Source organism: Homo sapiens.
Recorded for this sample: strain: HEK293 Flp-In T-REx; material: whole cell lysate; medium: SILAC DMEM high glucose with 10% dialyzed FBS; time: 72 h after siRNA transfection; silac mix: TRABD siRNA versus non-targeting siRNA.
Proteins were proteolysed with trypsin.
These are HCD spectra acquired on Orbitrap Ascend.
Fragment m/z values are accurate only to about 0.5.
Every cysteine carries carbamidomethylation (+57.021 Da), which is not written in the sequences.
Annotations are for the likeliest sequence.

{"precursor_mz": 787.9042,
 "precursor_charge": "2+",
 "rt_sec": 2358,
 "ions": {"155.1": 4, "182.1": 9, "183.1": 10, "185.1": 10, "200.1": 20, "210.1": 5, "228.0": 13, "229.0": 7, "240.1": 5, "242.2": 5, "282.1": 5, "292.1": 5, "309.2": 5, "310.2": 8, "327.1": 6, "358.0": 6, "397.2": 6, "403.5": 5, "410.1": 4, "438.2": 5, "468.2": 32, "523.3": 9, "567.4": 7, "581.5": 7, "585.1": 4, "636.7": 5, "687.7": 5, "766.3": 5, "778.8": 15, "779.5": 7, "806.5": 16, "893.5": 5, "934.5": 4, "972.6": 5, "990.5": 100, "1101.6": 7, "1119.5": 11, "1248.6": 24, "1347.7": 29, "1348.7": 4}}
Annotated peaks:
185.1  y(1) +R(+10)
468.2  y(4) +PAD
581.5  y(5) +L
806.5  y(7) +PQ
893.5  y(8) +S
990.5  y(9) +P
1119.5  y(10) +E
1248.6  y(11) +E
1347.7  y(12) +V
228.0  b(2) +QV
327.1  b(3) +V
585.1  b(5) +EE
282.1  y(2)-H2O
972.6  y(9)-H2O
1101.6  y(10)-H2O
210.1  b(2)-H2O
309.2  b(3)-H2O
310.2  b(3)-NH3
438.2  b(4)-H2O
200.1  a(2)
778.8  p-H2O++
1348.7  y(12) isotope
Putative IDs:
* QVVEEPSPQLPADR(+10): confident
Calculated monoisotopic mass: 1573.7976 Da
Mass error: -2.4 ppm
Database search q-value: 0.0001
Species: Homo sapiens
Residues the ladder does not order: Q1-V2, P8-Q9, P11-D13